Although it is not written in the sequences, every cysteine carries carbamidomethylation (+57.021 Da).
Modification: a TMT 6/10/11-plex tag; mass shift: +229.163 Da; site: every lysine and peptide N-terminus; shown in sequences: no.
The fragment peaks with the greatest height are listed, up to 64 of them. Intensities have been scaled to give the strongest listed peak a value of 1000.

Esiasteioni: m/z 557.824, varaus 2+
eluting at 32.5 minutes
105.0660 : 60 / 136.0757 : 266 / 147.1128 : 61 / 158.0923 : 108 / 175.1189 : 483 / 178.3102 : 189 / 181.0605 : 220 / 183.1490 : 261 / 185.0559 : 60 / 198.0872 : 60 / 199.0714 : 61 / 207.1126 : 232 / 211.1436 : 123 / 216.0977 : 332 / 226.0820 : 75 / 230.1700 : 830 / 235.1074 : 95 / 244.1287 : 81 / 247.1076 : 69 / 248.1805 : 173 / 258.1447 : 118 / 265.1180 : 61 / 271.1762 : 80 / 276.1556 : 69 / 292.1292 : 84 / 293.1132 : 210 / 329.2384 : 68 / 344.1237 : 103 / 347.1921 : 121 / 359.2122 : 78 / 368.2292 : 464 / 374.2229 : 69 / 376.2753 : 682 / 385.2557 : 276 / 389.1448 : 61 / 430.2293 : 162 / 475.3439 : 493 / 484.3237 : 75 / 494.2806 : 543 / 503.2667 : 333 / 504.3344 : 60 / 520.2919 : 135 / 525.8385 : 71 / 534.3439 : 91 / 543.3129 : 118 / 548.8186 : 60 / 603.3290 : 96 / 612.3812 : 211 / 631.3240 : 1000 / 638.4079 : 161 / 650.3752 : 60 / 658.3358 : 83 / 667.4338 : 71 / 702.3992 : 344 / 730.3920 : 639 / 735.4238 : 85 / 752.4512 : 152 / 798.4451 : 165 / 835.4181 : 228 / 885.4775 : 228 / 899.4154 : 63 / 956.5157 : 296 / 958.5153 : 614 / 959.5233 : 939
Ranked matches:
1) SGEQVPIR	99%
Mods: only the fixed ones; Bonds covered: 6 of 7; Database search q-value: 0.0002; Source protein: Glutamyl aminopeptidase (Enpep, P16406); Position in protein: 143-150; Species: Mus musculus; Precursor neutral mass: 1113.633 Da; Termini: one end was not made by the enzyme
Annotation:
105.0660 : 60 unassigned / 136.0757 : 266 unassigned / 147.1128 : 61 unassigned / 158.0923 : 108 y1-NH3 / 175.1189 : 483 y1 / 178.3102 : 189 unassigned / 181.0605 : 220 unassigned / 183.1490 : 261 unassigned / 185.0559 : 60 unassigned / 198.0872 : 60 unassigned / 199.0714 : 61 unassigned / 207.1126 : 232 unassigned / 211.1436 : 123 unassigned / 216.0977 : 332 unassigned / 226.0820 : 75 unassigned / 230.1700 : 830 intact tag / 235.1074 : 95 unassigned / 244.1287 : 81 unassigned / 247.1076 : 69 unassigned / 248.1805 : 173 unassigned / 258.1447 : 118 unassigned / 265.1180 : 61 unassigned / 271.1762 : 80 y2-NH3 / 276.1556 : 69 unassigned / 292.1292 : 84 unassigned / 293.1132 : 210 unassigned / 329.2384 : 68 unassigned / 344.1237 : 103 unassigned / 347.1921 : 121 unassigned / 359.2122 : 78 unassigned / 368.2292 : 464 y3-NH3 / 374.2229 : 69 b2 / 376.2753 : 682 unassigned / 385.2557 : 276 y3 / 389.1448 : 61 unassigned / 430.2293 : 162 unassigned / 475.3439 : 493 unassigned / 484.3237 : 75 y4 / 494.2806 : 543 unassigned / 503.2667 : 333 b3 / 504.3344 : 60 unassigned / 520.2919 : 135 unassigned / 525.8385 : 71 unassigned / 534.3439 : 91 unassigned / 543.3129 : 118 unassigned / 548.8186 : 60 prec-H2O++ / 603.3290 : 96 a4 / 612.3812 : 211 y5 / 631.3240 : 1000 b4 / 638.4079 : 161 unassigned / 650.3752 : 60 unassigned / 658.3358 : 83 unassigned / 667.4338 : 71 unassigned / 702.3992 : 344 a5 / 730.3920 : 639 b5 / 735.4238 : 85 unassigned / 752.4512 : 152 unassigned / 798.4451 : 165 y7 / 835.4181 : 228 unassigned / 885.4775 : 228 unassigned / 899.4154 : 63 unassigned / 956.5157 : 296 unassigned / 958.5153 : 614 unassigned / 959.5233 : 939 unassigned

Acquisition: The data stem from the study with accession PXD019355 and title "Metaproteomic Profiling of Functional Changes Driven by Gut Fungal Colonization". This sample is of Mus musculus origin. Experimental condition: material: jejunal tissue. The enzyme used for digestion was trypsin. Recorded with HCD fragmentation (instrument: Orbitrap Fusion Lumos).